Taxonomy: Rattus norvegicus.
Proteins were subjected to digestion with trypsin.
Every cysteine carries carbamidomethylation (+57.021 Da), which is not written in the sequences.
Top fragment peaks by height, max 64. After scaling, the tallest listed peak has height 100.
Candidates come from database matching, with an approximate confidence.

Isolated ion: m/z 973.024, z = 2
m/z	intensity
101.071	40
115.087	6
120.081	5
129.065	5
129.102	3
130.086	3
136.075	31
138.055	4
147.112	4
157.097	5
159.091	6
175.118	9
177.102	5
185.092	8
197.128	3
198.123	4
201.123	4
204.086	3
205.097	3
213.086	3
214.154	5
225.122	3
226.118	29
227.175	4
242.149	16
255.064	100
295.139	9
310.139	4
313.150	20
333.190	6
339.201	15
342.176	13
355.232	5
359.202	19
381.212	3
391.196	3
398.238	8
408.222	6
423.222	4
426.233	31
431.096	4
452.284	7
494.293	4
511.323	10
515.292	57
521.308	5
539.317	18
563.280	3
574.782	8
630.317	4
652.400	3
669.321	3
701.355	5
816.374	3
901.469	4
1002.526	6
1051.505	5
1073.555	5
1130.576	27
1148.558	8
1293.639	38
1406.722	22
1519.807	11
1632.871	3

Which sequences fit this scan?
SPQLLIYGATSLADGVPSR, 99%

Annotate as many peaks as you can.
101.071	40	imm Q
115.087	6	?
120.081	5	?
129.065	5	int(GA)
129.102	3	?
130.086	3	?
136.075	31	imm Y
138.055	4	?
147.112	4	?
157.097	5	a_2
159.091	6	?
175.118	9	y_1
177.102	5	?
185.092	8	b_2
197.128	3	int(VP)
198.123	4	int(PQ-CO)
201.123	4	int(SL)
204.086	3	?
205.097	3	?
213.086	3	?
214.154	5	int(QL-CO)
225.122	3	?
226.118	29	int(PQ)
227.175	4	int(LL)
242.149	16	int(QL)
255.064	100	?
295.139	9	b_3-H2O
310.139	4	?
313.150	20	b_3
333.190	6	?
339.201	15	int(PQL)
342.176	13	y_3-NH3
355.232	5	int(QLL)
359.202	19	y_3
381.212	3	?
391.196	3	?
398.238	8	a_4
408.222	6	b_4-H2O
423.222	4	?
426.233	31	b_4
431.096	4	?
452.284	7	int(PQLL)
494.293	4	?
511.323	10	a_5
515.292	57	y_5
521.308	5	b_5-H2O
539.317	18	b_5
563.280	3	?
574.782	8	?
630.317	4	y_6
652.400	3	b_6
669.321	3	?
701.355	5	y_7
816.374	3	?
901.469	4	y_9
1002.526	6	y_10
1051.505	5	?
1073.555	5	y_11
1130.576	27	y_12
1148.558	8	?
1293.639	38	y_13
1406.722	22	y_14
1519.807	11	y_15
1632.871	3	?

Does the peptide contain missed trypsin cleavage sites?
No missed cleavages.

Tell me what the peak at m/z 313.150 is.
The ion b_3 accounts for m/z 313.150: the first 3 residues (SPQ), charge 1+.

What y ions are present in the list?
y1, y3, y5, y6, y7, y9, y10, y11, y12, y13, y14 and y15.

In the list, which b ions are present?
b2, b3, b4, b5 and b6.